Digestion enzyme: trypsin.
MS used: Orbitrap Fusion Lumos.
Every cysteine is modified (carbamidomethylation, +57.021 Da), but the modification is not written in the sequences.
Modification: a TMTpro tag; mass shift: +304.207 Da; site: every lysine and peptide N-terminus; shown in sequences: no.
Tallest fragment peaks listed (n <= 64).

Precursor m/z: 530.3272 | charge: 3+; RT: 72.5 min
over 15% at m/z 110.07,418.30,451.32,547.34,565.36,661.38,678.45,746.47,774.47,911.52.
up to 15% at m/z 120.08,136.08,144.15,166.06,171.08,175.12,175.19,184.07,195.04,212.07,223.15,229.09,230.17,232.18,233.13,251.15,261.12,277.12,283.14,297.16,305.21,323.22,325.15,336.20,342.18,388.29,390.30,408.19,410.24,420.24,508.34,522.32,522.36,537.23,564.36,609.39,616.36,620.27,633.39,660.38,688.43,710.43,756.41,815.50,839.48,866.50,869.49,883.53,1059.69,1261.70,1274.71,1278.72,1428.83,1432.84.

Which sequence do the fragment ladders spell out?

For precursor m/z 530.3272 and charge 3+: neutral mass 1587.960 Da.

y fragments, read from the C-terminus, starting with one water and one proton (19.018):
y1 451.32: +432.30 = K(+304.21)
y2 508.34: +57.02 = G
y3 565.36: +57.02 = G
y4 678.45: +113.09 = L/I
y5 815.50: +137.05 = H
Gap from the last y ion to MH+: 773.47 = a gap, not read here

b series read N-terminus first; origin at a proton (1.007):
b1 418.30: +417.29 = L/I with the terminal +304.21
b2 547.34: +129.04 = E
b3 661.38: +114.04 = N
b4 774.47: +113.09 = L/I
b5 911.52: +137.05 = H

Calculated mass 1587.959 Da; matched peptide IENIHIGGK. Caveat: nothing in these steps tells L from I.

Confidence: 99%
Explained peaks:
110.07  imm. H
223.15  internal IH-CO
251.15  internal IH
305.21  whole tag
390.30  a1
418.30  b1
451.32  y1
508.34  y2
547.34  b2
565.36  y3
633.39  a3
661.38  b3
678.45  y4
746.47  a4
774.47  b4
815.50  y5
883.53  a5
911.52  b5